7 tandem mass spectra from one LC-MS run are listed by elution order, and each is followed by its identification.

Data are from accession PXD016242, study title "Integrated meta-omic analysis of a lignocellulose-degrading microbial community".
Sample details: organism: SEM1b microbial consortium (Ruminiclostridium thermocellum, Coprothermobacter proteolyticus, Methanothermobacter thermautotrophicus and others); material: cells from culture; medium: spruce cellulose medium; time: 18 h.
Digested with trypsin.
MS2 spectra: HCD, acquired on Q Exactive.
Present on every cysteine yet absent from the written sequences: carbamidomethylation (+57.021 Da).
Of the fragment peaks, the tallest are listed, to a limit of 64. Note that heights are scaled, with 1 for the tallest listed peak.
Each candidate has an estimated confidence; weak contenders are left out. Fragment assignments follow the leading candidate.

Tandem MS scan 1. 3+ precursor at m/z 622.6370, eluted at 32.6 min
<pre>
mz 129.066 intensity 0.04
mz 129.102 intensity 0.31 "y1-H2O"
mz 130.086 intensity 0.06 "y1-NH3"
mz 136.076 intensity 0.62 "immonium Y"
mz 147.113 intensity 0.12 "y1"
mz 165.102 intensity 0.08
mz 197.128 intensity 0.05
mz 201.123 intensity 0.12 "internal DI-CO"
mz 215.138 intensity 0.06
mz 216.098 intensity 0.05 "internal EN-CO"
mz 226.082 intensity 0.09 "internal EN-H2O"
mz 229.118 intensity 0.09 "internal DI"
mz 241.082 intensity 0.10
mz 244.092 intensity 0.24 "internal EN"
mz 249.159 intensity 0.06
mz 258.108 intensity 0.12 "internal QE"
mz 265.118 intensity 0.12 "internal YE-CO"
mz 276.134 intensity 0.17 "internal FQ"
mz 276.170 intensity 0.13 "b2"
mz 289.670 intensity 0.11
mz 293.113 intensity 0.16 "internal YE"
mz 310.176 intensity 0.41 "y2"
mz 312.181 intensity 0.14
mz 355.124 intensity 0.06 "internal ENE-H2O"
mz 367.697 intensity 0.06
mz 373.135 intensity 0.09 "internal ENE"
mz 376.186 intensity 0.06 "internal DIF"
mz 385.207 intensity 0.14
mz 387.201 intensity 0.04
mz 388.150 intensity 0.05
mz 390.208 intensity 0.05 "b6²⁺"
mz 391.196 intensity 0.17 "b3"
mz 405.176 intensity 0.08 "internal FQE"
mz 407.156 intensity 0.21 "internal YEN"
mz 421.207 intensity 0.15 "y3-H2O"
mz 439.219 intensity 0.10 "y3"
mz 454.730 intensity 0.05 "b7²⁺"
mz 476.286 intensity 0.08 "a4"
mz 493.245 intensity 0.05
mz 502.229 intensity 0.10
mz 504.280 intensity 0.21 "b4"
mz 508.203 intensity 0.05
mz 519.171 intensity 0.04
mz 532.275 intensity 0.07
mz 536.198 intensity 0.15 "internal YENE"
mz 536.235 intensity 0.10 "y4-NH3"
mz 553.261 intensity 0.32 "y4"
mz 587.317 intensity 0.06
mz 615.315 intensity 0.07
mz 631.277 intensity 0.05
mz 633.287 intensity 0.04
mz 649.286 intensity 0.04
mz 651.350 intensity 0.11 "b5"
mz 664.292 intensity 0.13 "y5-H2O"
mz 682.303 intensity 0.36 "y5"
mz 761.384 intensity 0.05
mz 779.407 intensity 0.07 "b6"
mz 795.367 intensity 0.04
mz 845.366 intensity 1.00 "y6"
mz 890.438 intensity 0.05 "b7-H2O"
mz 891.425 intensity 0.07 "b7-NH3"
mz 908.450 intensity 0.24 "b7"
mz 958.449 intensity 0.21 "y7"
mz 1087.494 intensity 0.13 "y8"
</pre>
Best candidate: FKDIFQEIYENEYK (prob. 0.99)
Stretches of unproven order: F1-K2

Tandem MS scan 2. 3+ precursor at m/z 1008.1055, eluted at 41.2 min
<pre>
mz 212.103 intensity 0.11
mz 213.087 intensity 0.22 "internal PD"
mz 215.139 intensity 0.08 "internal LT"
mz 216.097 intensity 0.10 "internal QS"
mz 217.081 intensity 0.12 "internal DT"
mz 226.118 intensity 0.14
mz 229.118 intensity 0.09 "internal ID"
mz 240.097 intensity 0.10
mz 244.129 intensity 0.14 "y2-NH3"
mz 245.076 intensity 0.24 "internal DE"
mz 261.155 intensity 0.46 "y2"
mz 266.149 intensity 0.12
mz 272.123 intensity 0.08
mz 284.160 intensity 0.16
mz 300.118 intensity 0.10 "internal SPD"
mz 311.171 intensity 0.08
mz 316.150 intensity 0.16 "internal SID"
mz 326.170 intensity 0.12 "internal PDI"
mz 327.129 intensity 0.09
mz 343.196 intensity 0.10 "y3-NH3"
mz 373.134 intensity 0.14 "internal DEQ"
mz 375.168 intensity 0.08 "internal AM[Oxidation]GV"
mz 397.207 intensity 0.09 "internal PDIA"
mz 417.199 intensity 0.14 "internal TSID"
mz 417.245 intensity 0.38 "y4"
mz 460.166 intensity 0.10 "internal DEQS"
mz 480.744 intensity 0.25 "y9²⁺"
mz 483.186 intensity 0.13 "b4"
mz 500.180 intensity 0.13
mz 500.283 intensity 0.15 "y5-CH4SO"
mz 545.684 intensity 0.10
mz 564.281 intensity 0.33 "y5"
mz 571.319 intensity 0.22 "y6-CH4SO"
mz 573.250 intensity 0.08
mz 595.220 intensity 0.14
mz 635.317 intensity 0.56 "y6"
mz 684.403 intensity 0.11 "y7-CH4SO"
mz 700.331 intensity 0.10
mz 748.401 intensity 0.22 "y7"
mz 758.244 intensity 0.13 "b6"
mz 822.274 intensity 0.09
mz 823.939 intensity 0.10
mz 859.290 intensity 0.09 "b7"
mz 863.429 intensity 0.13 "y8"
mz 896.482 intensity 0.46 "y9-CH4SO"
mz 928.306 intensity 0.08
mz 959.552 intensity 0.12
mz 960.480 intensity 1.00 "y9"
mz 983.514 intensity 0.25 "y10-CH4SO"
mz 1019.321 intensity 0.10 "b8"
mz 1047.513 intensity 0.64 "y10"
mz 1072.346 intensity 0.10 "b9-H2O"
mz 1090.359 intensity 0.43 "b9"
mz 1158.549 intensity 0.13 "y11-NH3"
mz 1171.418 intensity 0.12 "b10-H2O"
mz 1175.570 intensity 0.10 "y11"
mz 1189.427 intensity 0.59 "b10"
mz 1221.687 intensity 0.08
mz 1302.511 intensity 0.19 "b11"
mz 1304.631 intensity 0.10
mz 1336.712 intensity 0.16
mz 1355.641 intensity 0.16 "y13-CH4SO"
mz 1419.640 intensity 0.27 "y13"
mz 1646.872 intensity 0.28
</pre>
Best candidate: YGFDCDTCAVLTSIDEQSPDIAM[Oxidation]GVNK (prob. 0.99)
Stretches of unproven order: Y1-D4, C5-D6, T12-I14, D15-E16, G24-V25, N26-K27

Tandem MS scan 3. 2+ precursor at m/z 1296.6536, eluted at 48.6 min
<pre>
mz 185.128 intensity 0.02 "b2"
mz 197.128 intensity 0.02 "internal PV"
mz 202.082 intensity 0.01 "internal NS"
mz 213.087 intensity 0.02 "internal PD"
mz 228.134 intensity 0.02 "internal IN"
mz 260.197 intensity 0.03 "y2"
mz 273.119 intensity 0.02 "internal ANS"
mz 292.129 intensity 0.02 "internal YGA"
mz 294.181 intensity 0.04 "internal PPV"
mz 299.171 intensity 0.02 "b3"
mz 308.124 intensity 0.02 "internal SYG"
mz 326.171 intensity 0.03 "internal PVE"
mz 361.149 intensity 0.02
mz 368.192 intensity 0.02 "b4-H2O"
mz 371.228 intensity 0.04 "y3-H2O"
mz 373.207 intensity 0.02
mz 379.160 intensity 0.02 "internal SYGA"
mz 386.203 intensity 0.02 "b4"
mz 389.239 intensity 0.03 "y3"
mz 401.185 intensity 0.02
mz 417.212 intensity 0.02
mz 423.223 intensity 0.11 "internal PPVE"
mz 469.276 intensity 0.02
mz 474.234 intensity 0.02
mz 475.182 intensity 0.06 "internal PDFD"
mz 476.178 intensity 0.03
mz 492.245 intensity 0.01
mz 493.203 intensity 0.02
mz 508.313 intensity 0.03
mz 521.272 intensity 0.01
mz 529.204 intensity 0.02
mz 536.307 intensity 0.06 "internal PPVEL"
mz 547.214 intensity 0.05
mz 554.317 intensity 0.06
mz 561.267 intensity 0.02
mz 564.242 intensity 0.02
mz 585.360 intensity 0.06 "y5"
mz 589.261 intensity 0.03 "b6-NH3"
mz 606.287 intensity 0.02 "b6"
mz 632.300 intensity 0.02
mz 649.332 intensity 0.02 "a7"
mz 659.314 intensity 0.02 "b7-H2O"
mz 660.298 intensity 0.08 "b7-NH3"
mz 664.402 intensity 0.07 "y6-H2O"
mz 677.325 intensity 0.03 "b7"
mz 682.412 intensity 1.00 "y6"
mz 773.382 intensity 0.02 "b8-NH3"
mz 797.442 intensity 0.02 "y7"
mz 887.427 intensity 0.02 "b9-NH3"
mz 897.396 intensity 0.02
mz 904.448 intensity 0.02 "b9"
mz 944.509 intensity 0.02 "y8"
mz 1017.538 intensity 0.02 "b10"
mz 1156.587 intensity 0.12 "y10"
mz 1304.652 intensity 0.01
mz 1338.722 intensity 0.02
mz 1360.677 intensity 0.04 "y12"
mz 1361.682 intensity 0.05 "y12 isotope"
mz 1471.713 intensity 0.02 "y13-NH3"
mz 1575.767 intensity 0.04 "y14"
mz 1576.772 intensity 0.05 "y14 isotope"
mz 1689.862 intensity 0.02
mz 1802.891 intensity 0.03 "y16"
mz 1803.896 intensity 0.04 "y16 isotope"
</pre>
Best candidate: IANSYGAINLSQGFPDFDPPVELK (prob. 0.99)
Stretches of unproven order: I1-A2, Y5-G6, S11-Q12, G13-F14, P15-D16, P20-V21, L23-K24

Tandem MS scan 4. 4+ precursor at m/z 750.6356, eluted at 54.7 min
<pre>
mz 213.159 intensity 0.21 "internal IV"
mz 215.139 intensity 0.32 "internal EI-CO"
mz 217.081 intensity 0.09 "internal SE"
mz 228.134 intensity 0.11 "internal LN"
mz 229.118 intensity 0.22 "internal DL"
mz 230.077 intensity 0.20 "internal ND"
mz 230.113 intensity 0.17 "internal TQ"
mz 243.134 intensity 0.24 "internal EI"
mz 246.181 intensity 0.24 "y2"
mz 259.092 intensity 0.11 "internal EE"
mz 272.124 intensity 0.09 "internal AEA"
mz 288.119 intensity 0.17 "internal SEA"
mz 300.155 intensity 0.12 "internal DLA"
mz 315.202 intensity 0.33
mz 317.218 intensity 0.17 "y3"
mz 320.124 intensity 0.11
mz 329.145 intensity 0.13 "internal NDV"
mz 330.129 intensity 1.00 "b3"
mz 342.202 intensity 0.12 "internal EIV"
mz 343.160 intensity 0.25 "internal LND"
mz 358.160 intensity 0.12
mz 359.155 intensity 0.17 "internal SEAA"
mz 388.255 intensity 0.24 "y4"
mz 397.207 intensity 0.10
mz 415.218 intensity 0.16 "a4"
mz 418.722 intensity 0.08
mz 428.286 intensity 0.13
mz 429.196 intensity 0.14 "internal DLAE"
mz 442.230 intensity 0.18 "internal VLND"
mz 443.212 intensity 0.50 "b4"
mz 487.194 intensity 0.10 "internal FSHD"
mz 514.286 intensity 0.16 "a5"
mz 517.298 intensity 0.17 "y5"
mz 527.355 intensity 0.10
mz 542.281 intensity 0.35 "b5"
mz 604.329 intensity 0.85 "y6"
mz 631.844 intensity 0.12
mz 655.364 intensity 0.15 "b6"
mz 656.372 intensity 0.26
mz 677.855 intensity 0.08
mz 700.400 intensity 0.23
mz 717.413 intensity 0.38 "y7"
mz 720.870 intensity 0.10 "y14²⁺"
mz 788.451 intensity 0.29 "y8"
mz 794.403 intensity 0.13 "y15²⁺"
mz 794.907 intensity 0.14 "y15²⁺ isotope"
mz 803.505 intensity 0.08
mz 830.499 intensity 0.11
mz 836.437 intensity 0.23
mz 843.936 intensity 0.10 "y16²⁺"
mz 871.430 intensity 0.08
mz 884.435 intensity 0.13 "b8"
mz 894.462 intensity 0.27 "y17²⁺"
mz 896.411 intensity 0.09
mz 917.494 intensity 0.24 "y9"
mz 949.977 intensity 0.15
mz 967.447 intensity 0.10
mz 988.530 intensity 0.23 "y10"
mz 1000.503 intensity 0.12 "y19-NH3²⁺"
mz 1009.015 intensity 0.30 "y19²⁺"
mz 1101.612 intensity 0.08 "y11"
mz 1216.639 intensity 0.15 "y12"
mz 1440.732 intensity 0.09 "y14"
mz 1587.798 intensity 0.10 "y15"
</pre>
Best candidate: AEEIVLNDVTQTVFSHDLAEALSEAAVK (prob. 0.99)
Stretches of unproven order: A1-E3, N7-D8, T10-Q11, S15-H16, V27-K28

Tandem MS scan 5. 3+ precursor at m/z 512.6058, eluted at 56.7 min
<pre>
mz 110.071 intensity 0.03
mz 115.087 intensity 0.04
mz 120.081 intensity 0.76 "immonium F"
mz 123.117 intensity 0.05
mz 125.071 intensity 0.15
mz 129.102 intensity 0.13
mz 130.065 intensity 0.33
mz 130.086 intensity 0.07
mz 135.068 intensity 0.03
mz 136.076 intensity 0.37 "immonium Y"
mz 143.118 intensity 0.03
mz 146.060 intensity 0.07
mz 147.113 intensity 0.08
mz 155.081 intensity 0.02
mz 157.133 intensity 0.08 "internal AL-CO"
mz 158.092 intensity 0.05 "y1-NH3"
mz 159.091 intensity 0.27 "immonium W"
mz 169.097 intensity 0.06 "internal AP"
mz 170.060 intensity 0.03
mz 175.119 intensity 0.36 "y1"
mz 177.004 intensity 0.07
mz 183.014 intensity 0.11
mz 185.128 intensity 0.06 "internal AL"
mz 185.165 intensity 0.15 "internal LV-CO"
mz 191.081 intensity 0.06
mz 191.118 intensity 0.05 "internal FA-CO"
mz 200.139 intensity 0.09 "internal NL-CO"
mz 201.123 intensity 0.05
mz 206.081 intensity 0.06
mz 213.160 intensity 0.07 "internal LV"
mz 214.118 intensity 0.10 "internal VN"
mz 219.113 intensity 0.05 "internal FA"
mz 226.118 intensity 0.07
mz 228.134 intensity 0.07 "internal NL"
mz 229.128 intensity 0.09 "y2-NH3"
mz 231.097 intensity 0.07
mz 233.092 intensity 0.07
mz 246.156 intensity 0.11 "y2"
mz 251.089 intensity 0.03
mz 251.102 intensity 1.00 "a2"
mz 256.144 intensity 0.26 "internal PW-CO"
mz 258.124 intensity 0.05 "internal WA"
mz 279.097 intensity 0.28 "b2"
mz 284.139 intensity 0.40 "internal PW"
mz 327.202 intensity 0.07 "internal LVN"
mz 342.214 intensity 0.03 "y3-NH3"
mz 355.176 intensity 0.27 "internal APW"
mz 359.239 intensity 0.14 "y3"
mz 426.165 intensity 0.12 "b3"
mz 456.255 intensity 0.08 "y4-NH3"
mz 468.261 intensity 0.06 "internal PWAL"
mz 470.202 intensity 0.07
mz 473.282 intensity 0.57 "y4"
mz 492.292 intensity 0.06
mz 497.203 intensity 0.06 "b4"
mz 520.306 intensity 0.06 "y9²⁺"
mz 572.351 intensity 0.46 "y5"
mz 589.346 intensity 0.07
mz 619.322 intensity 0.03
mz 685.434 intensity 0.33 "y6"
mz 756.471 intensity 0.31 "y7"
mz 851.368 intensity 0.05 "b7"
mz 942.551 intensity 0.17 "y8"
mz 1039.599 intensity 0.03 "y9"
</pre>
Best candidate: DYFAPWALVNLAR (prob. 0.99)
Stretches of unproven order: D1-Y2

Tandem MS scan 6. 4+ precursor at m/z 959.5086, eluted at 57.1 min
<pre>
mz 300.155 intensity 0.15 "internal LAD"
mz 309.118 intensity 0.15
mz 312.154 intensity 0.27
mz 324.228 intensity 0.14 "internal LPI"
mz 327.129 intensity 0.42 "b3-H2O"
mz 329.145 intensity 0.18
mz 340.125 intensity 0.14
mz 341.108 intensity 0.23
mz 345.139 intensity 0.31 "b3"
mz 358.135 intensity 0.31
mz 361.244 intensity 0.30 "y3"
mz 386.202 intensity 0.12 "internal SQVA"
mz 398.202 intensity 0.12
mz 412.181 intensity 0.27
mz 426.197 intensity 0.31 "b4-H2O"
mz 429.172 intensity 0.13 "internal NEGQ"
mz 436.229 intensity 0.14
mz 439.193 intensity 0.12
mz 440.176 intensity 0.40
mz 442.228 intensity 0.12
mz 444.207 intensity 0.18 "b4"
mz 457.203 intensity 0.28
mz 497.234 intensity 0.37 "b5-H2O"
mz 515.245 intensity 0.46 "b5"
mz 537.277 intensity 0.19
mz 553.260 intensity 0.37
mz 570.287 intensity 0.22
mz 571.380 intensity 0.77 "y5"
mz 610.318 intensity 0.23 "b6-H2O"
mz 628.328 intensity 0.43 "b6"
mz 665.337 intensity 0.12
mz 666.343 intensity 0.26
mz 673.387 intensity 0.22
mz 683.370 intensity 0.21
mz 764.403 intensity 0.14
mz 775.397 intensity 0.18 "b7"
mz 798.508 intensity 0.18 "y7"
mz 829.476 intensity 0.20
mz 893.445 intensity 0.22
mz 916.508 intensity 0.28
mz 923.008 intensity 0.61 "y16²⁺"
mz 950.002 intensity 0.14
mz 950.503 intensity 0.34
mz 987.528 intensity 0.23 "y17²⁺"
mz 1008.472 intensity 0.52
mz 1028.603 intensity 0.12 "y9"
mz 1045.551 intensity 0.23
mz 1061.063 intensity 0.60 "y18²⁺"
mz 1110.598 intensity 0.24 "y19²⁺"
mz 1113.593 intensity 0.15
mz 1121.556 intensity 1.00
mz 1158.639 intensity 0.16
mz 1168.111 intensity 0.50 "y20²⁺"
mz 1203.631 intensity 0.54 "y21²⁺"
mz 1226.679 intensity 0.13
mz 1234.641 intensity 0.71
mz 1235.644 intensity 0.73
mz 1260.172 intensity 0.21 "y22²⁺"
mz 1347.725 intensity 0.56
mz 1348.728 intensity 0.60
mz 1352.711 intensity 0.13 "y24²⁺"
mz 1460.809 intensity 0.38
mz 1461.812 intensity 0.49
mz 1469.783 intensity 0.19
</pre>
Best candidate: ESQVAIFINEGQLADVFEPGRYELTTENLPILTK (prob. 0.90)
Stretches of unproven order: E1-Q3, I8-E10, G11-Q12, P19-T25, T26-E27, N28-L29, P30-I31, L32-K34

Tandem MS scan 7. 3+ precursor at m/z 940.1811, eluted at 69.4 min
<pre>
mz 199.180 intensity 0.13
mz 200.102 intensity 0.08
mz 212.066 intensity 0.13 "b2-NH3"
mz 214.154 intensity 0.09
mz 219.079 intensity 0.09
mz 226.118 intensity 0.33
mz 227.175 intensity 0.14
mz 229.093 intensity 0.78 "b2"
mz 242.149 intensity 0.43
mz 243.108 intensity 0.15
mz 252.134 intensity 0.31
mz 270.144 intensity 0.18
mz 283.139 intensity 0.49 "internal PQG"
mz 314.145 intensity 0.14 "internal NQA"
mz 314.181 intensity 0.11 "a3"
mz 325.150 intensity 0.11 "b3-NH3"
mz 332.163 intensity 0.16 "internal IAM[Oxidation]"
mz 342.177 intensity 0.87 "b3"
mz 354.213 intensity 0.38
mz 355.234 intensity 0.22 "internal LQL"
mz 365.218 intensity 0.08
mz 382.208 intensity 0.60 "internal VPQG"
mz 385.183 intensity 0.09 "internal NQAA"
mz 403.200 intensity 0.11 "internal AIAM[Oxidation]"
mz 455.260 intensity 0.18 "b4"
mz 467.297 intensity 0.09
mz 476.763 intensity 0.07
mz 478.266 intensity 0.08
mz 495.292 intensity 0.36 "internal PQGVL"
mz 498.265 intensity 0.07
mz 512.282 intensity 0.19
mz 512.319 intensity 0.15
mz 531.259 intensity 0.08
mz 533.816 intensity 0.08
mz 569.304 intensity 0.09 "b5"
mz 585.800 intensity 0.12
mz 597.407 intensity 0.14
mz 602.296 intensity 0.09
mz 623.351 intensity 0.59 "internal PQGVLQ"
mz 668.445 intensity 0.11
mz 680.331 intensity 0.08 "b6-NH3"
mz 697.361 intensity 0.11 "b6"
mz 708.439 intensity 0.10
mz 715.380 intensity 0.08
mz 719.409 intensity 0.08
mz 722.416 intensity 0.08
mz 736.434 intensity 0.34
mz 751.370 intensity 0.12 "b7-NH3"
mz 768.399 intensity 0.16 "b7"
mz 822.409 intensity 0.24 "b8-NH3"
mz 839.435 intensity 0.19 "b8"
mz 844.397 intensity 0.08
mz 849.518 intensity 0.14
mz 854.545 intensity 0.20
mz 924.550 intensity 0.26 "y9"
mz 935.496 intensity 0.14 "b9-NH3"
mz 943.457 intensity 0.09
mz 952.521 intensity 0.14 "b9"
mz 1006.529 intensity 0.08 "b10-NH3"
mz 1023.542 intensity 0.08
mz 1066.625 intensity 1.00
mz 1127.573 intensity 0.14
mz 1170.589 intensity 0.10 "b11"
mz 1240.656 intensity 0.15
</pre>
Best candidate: NNILNQAAIAM[Oxidation]LAQANQVPQGVLQLLG (prob. 0.90)
Stretches of unproven order: A10-M11, L12-V18, P19-G27